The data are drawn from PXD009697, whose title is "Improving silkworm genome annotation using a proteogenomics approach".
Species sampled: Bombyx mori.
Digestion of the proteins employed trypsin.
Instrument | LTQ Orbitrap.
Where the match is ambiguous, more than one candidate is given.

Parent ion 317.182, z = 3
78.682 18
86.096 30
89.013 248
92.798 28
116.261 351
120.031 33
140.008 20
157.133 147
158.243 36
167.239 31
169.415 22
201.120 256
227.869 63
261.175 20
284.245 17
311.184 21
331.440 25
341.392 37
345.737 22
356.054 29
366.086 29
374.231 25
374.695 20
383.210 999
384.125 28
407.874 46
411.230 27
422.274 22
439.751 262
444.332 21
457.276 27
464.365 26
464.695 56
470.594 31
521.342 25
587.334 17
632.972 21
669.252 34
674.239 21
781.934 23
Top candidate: ALDEVFKK
How sure: 0.75
Not ruled out: something unlisted [0.25]
Observed mass: 948.524 Da
Assignments:
ion	m/z
imm. L/I	86.096
a2	157.133
y4++	261.175
y6-NH3++	374.695
y6++	383.210
y3	422.274
y7++	439.751
y4	521.342